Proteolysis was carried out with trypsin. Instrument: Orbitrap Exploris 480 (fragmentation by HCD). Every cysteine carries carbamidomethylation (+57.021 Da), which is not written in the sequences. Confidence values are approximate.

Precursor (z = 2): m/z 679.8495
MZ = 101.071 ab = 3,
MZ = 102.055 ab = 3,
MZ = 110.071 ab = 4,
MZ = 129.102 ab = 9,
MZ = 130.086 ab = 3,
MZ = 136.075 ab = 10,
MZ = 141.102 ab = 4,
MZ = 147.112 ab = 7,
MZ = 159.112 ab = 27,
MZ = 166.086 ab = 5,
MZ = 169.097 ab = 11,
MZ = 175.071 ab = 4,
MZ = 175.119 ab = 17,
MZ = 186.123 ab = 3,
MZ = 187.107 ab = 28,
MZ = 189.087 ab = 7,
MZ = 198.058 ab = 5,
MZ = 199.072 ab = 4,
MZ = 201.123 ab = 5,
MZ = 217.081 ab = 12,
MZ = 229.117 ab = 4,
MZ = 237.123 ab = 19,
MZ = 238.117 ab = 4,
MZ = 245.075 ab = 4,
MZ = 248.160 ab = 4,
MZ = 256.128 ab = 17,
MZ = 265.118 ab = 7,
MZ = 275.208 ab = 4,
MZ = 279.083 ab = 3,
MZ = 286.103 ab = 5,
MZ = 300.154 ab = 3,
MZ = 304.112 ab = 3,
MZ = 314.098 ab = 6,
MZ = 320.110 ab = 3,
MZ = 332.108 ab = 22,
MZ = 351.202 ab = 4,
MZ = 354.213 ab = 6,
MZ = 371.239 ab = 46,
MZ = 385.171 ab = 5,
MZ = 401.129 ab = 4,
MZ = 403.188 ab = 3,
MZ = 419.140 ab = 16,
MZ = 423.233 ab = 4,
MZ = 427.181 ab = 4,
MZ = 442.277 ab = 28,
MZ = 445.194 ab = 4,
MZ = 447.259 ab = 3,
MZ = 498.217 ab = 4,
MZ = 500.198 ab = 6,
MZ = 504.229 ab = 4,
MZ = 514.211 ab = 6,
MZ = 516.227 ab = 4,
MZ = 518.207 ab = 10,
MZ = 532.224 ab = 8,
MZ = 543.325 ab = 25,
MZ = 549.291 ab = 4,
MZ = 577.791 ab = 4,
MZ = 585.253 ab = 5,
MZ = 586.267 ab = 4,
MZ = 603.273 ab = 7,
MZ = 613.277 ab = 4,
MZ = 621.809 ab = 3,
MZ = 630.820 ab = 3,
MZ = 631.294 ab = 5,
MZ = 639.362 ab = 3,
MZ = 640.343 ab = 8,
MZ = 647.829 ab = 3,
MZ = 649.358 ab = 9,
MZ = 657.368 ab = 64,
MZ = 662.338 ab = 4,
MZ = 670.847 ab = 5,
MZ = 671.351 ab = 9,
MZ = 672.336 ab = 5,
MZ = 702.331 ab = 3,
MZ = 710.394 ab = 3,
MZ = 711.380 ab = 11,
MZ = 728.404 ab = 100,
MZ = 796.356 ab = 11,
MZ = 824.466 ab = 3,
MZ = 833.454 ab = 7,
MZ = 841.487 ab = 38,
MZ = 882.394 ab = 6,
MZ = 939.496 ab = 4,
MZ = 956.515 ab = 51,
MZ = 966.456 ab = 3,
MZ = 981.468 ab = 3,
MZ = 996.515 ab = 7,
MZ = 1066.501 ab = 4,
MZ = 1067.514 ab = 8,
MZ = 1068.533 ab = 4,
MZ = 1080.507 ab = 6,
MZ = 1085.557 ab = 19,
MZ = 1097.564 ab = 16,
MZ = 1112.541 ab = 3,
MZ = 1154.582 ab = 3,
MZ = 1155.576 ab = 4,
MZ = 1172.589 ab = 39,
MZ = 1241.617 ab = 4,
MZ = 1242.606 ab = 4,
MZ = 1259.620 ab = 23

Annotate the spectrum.
102.055 = E immonium, 159.112 = a2, 169.097 = b2-H2O, 175.071 = int. SS, 175.119 = y1, 187.107 = b2, 189.087 = int. SE-CO, 199.072 = int. SE-H2O, 201.123 = int. DL-CO, 217.081 = int. SE, 229.117 = int. DL, 245.075 = int. ED, 256.128 = b3-H2O, 286.103 = int. SSE-H2O, 300.154 = int. DLA, 304.112 = int. SSE, 314.098 = int. SED-H2O, 332.108 = int. SED, 354.213 = y3-NH3, 371.239 = y3, 385.171 = b4-H2O, 419.140 = int. SSED, 442.277 = y4, 445.194 = int. SEDL, 500.198 = b5-H2O, 518.207 = b5, 543.325 = y5, 577.791 = y11-H2O^2, 613.277 = b6-H2O, 631.294 = b6, 639.362 = y6-H2O, 640.343 = y6-NH3, 657.368 = y6, 670.847 = p-H2O^2, 702.331 = b7, 710.394 = y7-H2O, 711.380 = y7-NH3, 728.404 = y7, 824.466 = y8-NH3, 841.487 = y8, 939.496 = y9-NH3, 956.515 = y9, 1068.533 = y10-NH3, 1085.557 = y10, 1154.582 = y11-H2O, 1155.576 = y11-H2O isotope, 1172.589 = y11, 1241.617 = y12-H2O, 1259.620 = y12

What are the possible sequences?
VSSEDLANTAPVR
ID confidence: 99%